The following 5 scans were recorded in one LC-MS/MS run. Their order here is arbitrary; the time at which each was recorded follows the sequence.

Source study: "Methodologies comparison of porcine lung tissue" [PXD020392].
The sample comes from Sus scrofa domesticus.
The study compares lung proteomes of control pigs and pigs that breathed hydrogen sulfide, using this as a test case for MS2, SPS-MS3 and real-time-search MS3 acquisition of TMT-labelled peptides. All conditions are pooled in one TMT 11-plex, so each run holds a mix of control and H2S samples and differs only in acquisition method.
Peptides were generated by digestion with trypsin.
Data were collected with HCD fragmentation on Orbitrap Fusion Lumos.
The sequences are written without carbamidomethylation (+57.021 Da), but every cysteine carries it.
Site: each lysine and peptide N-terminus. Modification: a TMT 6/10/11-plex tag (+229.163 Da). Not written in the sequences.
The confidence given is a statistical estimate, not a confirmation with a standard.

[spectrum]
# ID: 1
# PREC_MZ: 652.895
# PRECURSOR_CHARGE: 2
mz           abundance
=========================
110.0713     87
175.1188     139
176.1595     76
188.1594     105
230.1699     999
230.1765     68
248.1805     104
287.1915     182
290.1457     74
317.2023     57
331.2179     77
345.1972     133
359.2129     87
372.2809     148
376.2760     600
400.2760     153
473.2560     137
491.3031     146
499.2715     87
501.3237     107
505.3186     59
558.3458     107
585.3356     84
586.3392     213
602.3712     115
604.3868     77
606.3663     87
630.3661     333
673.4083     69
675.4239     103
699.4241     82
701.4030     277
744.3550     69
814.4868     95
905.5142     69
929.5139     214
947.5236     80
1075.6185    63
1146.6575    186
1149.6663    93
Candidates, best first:
- ENLLTEK, high
Peak annotations: 230.1699 (cleaved tag); 331.2179 (a1); 359.2129 (b1); 376.2760 (y1); 473.2560 (b2); 505.3186 (y2); 558.3458 (a3); 586.3392 (b3); 606.3663 (y3); 699.4241 (b4); 929.5139 (b6)
RT: 94.2 min

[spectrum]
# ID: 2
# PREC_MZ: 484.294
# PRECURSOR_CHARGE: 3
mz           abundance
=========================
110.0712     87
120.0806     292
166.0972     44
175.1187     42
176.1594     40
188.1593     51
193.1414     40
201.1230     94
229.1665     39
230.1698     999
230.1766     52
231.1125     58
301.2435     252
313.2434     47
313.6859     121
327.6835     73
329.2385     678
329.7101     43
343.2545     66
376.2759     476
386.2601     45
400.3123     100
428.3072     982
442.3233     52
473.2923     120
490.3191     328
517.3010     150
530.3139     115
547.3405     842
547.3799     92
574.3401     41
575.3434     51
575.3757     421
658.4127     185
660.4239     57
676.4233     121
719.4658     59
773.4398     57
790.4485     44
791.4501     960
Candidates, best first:
- VVFTDLGNK, high
Peak annotations: 120.0806 (imm. F); 230.1698 (cleaved tag); 301.2435 (a1); 329.2385 (b1); 376.2759 (y1); 400.3123 (a2); 428.3072 (b2); 473.2923 (y2-NH3); 490.3191 (y2); 530.3139 (y3-NH3); 547.3405 (y3); 547.3799 (a3); 575.3757 (b3); 658.4127 (b4-H2O); 660.4239 (y4); 676.4233 (b4); 773.4398 (b5-H2O); 791.4501 (b5)
RT: 122.0 min

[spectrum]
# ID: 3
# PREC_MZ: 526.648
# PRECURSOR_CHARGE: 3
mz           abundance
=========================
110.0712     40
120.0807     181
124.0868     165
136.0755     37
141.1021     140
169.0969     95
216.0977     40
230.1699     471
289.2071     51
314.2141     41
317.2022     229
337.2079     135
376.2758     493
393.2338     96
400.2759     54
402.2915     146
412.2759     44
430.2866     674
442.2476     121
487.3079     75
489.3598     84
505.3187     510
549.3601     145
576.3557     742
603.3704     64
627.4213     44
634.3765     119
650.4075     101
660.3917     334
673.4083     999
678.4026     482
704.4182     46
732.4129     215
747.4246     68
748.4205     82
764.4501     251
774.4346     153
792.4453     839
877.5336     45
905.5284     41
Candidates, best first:
- SLFTNIPAEK, high
Peak annotations: 120.0807 (imm. F); 141.1021 (internal PA-CO); 169.0969 (internal PA); 216.0977 (internal TN); 230.1699 (cleaved tag); 289.2071 (a1); 317.2022 (b1); 337.2079 (y4 2+); 376.2758 (y1); 402.2915 (a2); 412.2759 (b2-H2O); 430.2866 (b2); 487.3079 (y2-H2O); 505.3187 (y2); 549.3601 (a3); 576.3557 (y3); 650.4075 (a4); 660.3917 (b4-H2O); 673.4083 (y4); 678.4026 (b4); 764.4501 (a5); 774.4346 (b5-H2O); 792.4453 (b5); 877.5336 (a6); 905.5284 (b6)
RT: 122.2 min

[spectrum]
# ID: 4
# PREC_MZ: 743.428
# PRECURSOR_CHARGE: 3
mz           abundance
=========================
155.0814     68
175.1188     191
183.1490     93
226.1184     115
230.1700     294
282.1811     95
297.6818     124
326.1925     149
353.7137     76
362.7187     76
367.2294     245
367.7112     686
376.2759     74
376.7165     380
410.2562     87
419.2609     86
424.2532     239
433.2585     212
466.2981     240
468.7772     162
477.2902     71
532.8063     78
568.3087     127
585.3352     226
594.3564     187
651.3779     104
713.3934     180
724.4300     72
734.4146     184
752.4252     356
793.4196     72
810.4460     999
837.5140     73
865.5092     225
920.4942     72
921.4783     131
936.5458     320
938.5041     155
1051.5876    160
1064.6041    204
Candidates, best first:
- HVQGTLAQLLQPGAPLAER, high
Peak annotations: 155.0814 (internal PG); 175.1188 (y1); 226.1184 (internal QP); 230.1700 (cleaved tag); 282.1811 (internal APL); 297.6818 (b3 2+); 326.1925 (b4 2+); 367.2294 (b1); 367.7112 (b5-H2O 2+); 376.7165 (b5 2+); 424.2532 (b6-H2O 2+); 433.2585 (b6 2+); 466.2981 (b2); 468.7772 (b7 2+); 532.8063 (b8 2+); 568.3087 (y5-NH3); 585.3352 (y5); 594.3564 (b3); 651.3779 (b4); 713.3934 (y7); 724.4300 (a5); 734.4146 (b5-H2O); 752.4252 (b5); 793.4196 (y8-NH3); 810.4460 (y8); 837.5140 (a6); 865.5092 (b6); 920.4942 (y9-H2O); 921.4783 (y9-NH3); 936.5458 (b7); 938.5041 (y9); 1051.5876 (y10); 1064.6041 (b8)
RT: 130.0 min

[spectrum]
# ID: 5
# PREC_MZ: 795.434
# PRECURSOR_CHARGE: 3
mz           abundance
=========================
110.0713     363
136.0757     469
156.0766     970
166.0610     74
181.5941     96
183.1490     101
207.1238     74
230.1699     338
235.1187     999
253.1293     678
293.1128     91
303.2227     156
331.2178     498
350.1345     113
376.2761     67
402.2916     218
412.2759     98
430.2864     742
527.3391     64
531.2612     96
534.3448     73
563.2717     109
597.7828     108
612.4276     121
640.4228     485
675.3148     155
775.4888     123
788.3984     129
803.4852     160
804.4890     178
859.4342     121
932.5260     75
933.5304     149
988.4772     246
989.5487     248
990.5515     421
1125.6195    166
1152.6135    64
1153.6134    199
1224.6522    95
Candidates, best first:
- ADDSGLAEHSVAQVLQSAK, high
Peak annotations: 110.0713 (imm. H); 230.1699 (cleaved tag); 376.2761 (y1); 430.2864 (y2-NH3); 531.2612 (b3); 534.3448 (y3); 563.2717 (b9 2+); 597.7828 (b10-H2O 2+); 675.3148 (b5); 775.4888 (y5); 788.3984 (b6); 859.4342 (b7); 988.4772 (b8)
RT: 129.4 min